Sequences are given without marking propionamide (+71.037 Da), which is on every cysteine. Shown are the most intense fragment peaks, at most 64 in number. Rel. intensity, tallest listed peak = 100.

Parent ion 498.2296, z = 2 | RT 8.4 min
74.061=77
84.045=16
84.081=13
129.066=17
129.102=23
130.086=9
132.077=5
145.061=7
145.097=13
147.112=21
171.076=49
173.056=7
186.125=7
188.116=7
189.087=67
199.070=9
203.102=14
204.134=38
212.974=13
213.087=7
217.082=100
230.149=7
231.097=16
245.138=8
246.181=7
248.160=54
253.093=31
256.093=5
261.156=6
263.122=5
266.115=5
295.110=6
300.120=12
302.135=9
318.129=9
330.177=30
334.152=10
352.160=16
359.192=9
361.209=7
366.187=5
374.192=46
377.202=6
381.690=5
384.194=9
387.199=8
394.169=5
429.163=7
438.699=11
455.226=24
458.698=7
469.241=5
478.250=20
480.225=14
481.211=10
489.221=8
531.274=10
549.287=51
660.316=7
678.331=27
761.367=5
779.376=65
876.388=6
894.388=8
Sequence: TDTEATETK, probability 99%
Mods: none | Bond coverage: 7 of 8 | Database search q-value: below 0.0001 | Protein: Small ribosomal subunit protein bS16m (MRPS16, P82915) | Stretches of unproven order: T1-D2
Peak identities:
a1 74.061
imm E-18 84.045
imm K-17 84.081
y1-18 129.102
y1-17 130.086
y1 147.112
a2 189.087
b2-18 199.070
int. TE-28 203.102
int. TE-18 213.087
b2 217.082
y2-18 230.149
int. TE 231.097
y2 248.160
b3-18 300.120
int. TEA 302.135
b3 318.129
y3-18 359.192
y3 377.202
b4-18 429.163
y8-18(2+) 438.699
y4 478.250
parent-18(2+) 489.221
y5-18 531.274
y5 549.287
y6-18 660.316
y6 678.331
y7-18 761.367
y7 779.376
y8-18 876.388

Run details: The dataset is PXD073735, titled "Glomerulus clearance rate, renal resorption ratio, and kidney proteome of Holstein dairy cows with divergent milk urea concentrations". Organism(s): Bos taurus. The sample: strain: German Holstein; material: kidney cortex and medulla; medium: total mixed ration, 15% crude protein. Cleavage enzyme: trypsin. Analysis was carried out on Q Exactive HF.